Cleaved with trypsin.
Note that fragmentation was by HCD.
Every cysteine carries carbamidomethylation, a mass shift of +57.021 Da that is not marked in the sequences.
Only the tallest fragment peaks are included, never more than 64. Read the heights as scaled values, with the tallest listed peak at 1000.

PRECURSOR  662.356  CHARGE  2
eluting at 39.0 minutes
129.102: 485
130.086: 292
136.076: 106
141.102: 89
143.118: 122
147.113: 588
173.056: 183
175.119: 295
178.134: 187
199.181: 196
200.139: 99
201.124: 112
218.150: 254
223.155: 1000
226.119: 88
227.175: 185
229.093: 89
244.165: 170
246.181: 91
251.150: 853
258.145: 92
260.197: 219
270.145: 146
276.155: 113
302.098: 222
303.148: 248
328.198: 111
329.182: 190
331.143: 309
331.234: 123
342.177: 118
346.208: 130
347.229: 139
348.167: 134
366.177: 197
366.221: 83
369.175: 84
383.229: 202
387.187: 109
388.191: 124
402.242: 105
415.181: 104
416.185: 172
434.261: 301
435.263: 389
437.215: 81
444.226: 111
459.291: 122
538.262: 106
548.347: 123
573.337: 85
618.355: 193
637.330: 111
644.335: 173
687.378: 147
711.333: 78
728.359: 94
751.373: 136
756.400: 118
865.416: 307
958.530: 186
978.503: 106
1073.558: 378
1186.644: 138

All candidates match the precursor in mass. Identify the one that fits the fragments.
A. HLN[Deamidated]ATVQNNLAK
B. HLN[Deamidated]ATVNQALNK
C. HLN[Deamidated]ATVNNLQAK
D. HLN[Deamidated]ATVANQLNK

Option C. A count of matched b and y ions gives 12 for A, 12 for B, 17 for C and 10 for D.

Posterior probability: 99%
Peak labels:
y1+ 147.11
y2+ 218.15
y3+ 346.21
y4+ 459.29
y5+ 573.34
y6+ 687.38
y9+ 958.53
y10+ 1073.56
y11+ 1186.64
b2+ 251.15
b3+ 366.18
b4+ 437.22
b5+ 538.26
b6+ 637.33
b7+ 751.37
b8+ 865.42
b9+ 978.50
y1-H2O+ 129.10
y1-NH3+ 130.09
y2-H2O+ 200.14
y2-NH3+ 201.12
y3-H2O+ 328.20
y3-NH3+ 329.18
b3-H2O+ 348.17
a2+ 223.16
internal NN 229.09
internal NNL 342.18
internal N[Deamidated]ATV 387.19